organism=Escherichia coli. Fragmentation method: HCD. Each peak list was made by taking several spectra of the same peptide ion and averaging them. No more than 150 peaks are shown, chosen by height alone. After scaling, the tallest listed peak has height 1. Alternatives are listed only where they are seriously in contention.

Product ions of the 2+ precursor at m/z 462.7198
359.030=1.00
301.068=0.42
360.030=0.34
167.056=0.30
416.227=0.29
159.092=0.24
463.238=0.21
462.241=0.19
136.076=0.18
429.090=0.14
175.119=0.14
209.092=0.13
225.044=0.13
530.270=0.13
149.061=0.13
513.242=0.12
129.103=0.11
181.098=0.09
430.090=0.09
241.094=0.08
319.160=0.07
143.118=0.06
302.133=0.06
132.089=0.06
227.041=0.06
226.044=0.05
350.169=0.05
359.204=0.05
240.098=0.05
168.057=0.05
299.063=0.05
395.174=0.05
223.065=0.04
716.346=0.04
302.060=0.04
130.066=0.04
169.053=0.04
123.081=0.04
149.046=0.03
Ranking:
1. Q(pyro)PWNGPSR: high
Modified residues: cyclisation to pyroglutamate on Q1
Cleavages seen: 5 of 7
From protein: Hexitol phosphatase B (hxpB, P77247)
Location: 65-72
Organism: Escherichia coli
Order not fixed by the main ion series: Q1-P2, P6-S7
Identified fragments: 416.227 y4, 159.092 imm W, 175.119 y1, 209.092 b2, 530.270 y5, 513.242 y5-NH3, 181.098 a2, 350.169 y6-NH3 2+, 359.204 y3, 395.174 b3, 716.346 y6